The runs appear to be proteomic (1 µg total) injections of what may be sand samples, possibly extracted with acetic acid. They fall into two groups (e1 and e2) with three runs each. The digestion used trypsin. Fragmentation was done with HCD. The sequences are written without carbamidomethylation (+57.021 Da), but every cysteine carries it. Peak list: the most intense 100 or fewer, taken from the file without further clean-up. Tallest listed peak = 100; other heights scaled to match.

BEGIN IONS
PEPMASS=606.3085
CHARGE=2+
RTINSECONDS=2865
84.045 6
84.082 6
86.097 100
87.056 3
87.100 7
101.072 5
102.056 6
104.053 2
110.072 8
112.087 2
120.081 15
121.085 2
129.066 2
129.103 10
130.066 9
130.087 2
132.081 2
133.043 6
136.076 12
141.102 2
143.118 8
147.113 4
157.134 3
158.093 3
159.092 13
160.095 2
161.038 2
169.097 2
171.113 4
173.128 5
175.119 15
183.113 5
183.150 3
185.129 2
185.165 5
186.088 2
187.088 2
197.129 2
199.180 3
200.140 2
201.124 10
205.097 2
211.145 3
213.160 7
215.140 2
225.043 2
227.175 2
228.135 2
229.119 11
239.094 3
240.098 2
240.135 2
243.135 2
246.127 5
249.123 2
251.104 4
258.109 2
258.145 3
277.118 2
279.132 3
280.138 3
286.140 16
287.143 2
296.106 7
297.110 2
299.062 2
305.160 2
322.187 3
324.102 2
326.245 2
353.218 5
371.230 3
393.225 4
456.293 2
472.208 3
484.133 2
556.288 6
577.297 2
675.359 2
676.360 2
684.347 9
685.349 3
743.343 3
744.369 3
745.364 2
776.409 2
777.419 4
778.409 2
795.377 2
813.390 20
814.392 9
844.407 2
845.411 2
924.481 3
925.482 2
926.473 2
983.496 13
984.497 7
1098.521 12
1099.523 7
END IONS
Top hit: IDGIEQYAFR
Posterior probability: 99%
Alternative assignments: none close
Modified residues: none | Calculated mass: 1210.5982 Da | Mass error: +3.5 ppm | Bonds covered: 9 of 9 | Order not fixed by the main ion series: none
What each peak is:
m/z 84.045: immonium E-H2O
m/z 86.097: immonium L/I
m/z 87.100: immonium L/I iso1
m/z 101.072: immonium Q
m/z 102.056: immonium E
m/z 112.087: immonium R-NH3
m/z 120.081: immonium F
m/z 121.085: immonium F iso1
m/z 136.076: immonium Y
m/z 143.118: GI-CO internal
m/z 158.093: y1-NH3
m/z 171.113: GI internal
m/z 175.119: y1
m/z 201.124: a2
m/z 215.140: IE-CO internal
m/z 229.119: b2
m/z 240.098: EQ-H2O internal
m/z 243.135: IE internal
m/z 258.109: EQ internal
m/z 258.145: a3
m/z 286.140: b3
m/z 287.143: b3 iso1
m/z 305.160: y2-NH3
m/z 322.187: y2
m/z 393.225: y3
m/z 556.288: y4
m/z 684.347: y5
m/z 685.349: y5 iso1
m/z 795.377: y6-H2O
m/z 813.390: y6
m/z 814.392: y6 iso1
m/z 926.473: y7
m/z 983.496: y8
m/z 984.497: y8 iso1
m/z 1098.521: y9
m/z 1099.523: y9 iso1